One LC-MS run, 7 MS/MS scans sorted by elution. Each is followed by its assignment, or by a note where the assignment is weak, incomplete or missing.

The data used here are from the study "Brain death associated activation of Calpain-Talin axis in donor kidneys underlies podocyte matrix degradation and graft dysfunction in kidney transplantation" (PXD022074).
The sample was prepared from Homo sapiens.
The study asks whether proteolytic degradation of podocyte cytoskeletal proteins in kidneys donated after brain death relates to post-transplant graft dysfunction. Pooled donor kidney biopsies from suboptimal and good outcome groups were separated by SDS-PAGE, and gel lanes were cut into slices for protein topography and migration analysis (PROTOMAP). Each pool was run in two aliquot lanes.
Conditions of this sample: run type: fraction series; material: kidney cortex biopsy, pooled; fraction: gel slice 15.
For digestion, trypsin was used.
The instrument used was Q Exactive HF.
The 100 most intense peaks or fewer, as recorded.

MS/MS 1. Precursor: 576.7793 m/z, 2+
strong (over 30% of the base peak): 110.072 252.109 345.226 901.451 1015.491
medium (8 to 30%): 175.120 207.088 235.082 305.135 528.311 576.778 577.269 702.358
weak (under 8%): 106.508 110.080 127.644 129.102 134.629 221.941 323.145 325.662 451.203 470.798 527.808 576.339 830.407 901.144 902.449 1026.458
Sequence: HNAQGQGN(deam)GLR (confident, 99%)
Elemental formula: C45H73N19O17
Matched intensity: 76%
Protein match: Protein phosphatase 1A (PPM1A, P35813)
Order taken from the database: G5-N8, G9-L10
Peak assignments: 175.120 y1, 345.226 y3, 702.358 y7, 830.407 y8, 901.451 y9, 1015.491 y10, 252.109 b2, 323.145 b3, 451.203 b4, 235.082 b2-NH3, 305.135 b3-H2O, 576.778 precursor++, 110.072 imm(H), 902.449 y9 isotope

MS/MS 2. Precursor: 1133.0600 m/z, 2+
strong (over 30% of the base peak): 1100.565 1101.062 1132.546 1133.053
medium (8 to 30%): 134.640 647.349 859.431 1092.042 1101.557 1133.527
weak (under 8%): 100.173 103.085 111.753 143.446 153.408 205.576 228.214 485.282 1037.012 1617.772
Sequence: IASGRPYNPSM(ox)SKPDGWGVTK with an M+1 precursor (possible, 60%)
Peak assignments: 647.349 y6, 485.282 b5, 859.431 b8, 1617.772 b15, 1100.565 precursor-CH4SO++, 1101.062 precursor-CH4SO++ isotope, 1101.557 precursor-CH4SO++ 2nd isotope

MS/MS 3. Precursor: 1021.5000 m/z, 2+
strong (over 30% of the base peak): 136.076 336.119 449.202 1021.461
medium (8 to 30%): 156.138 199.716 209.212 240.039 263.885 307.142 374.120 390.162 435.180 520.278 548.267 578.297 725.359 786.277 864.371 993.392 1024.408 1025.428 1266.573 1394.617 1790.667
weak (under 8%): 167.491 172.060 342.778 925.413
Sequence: DGYIVVGAGNNQQFATVC(cam)K with an M+1 precursor (probable, 90%)
Elemental formula: C88H137N25O29S
Matched intensity: 57%
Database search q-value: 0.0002
Protein match: Succinyl-CoA:glutarate CoA-transferase (SUGCT, Q9HAC7)
Order taken from the database: D1-Y3, G7-A8, G9-Q13, A15-V17, C18-K19
Peak assignments: 307.142 y2, 578.297 y5, 725.359 y6, 1266.573 y11, 1394.617 y13, 336.119 b3, 449.202 b4, 548.267 b5, 520.278 a5, 136.076 imm(Y)

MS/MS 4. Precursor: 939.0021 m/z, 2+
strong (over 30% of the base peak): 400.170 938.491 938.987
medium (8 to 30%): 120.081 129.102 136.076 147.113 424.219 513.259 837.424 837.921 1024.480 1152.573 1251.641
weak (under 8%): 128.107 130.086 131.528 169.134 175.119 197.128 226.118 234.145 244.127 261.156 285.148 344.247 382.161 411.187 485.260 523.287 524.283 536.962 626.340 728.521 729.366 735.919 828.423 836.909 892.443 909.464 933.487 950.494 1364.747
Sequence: (ac)-LEDLIVKDGLTDVYNK (probable, 90%)
Elemental formula: C84H137N19O29
Matched intensity: 49%
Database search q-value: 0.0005
Protein match: Acetyl-CoA acetyltransferase, mitochondrial (ACAT1, P24752)
Order taken from the database: L1-E2, G9-D12
Peak assignments: 147.113 y1, 261.156 y2, 424.219 y3, 523.287 y4, 909.464 y8, 1024.480 y9, 1152.573 y10, 1251.641 y11, 1364.747 y12, 285.148 b2, 400.170 b3, 513.259 b4, 626.340 b5, 129.102 y1-H2O, 130.086 y1-NH3, 244.127 y2-NH3, 892.443 y8-NH3, 382.161 b3-H2O, 128.107 a1, 485.260 a4, 136.076 imm(Y)

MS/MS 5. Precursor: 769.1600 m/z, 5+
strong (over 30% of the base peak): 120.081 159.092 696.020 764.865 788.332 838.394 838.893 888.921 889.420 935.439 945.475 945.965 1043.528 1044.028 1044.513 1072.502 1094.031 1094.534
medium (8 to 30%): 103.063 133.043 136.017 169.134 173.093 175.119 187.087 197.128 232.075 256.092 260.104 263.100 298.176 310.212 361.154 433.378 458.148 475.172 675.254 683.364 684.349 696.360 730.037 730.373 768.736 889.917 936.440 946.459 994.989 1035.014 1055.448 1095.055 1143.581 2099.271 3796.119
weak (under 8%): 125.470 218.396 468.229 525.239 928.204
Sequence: AEWC(cam)QIFDGTDAC(cam)VTPVLTFEEVVHHDHNKER with an M+2 precursor (probable, 90%)
Elemental formula: C167H247N47O54S2
Matched intensity: 79%
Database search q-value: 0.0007
Protein match: Alpha-methylacyl-CoA racemase (AMACR, Q9UHK6)
Order taken from the database: A1-Q5, F7-C13, E21-V24, H26-D27, H28-E31
Peak assignments: 175.119 y1, 683.364 y5, 935.439 y7, 468.229 y7++, 1072.502 y8, 764.865 y12++, 838.394 y13++, 888.921 y14++, 945.475 y15++, 994.989 y16++, 1043.528 y17++, 696.020 y17+++, 1094.031 y18++, 1143.581 y19++, 675.254 b5, 788.332 b6, 1035.014 y17-NH3++, 173.093 a2, 169.134 internal PV-CO, 197.128 internal PV, 232.075 internal AC(cam), 260.104 internal C(cam)V, 263.100 internal FD, 298.176 internal VTP, 310.212 internal PVL, 361.154 internal C(cam)VT, 475.172 internal WC(cam)Q, 120.081 imm(F), 133.043 imm(C(cam)), 159.092 imm(W), 696.360 y17+++ isotope, 838.893 y13++ isotope, 889.420 y14++ isotope, 889.917 y14++ 2nd isotope, 936.440 y7 isotope, 1044.028 y17++ isotope, 1094.534 y18++ isotope

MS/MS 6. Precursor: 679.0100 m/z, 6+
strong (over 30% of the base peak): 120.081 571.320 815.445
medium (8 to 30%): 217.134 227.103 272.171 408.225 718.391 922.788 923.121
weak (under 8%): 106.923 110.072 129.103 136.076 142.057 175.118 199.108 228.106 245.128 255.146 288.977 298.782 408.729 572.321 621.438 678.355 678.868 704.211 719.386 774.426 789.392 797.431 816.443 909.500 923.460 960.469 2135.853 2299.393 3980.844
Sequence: LKAHLMSQPLAYHTPDC(cam)NKQGFIDLPEFPFGLEPR with an M+2 precursor (unlikely, 30%); else LKAHLMSQPLAYHTPDC(cam)N(deam)KQGFIDLPEFPFGLEPR with an M+1 precursor (unlikely, 20%); else LKAHLMSQPLAYHTPDC(cam)NKQ(deam)GFIDLPEFPFGLEPR with an M+1 precursor (unlikely, 5%)
Deamidation and a 13C precursor both add about 1 Da.
Peak assignments (best match): 175.118 y1, 272.171 y2, 571.320 y5, 718.391 y6, 815.445 y7, 408.225 y7++, 909.500 b8, 922.788 b24+++, 960.469 b25+++, 255.146 y2-NH3, 797.431 y7-H2O, 217.134 b4-NH3++, 199.108 internal TP, 227.103 internal PE, 245.128 internal FP, 110.072 imm(H), 120.081 imm(F), 136.076 imm(Y), 228.106 internal PE isotope, 408.729 y7++ isotope, 572.321 y5 isotope, 816.443 y7 isotope, 923.121 b24+++ isotope, 923.460 b24+++ 2nd isotope

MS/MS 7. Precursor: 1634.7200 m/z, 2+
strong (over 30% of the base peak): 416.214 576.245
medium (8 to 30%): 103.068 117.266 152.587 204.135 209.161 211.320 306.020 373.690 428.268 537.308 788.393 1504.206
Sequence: NYDGDVQSDSVAQGYGSLGM(ox)MTSVLVC(cam)PDGK with an M+2 precursor (unlikely, 25%); else NYDGDVQSDSVAQGYGSLGMM(ox)TSVLVC(cam)PDGK with an M+2 precursor (unlikely, 25%); else N(deam)YDGDVQSDSVAQGYGSLGM(ox)MTSVLVC(cam)PDGK with an M+1 precursor (unlikely, 5%)
Peak assignments (best match): 204.135 y2, 416.214 y4, 576.245 y5, 788.393 y7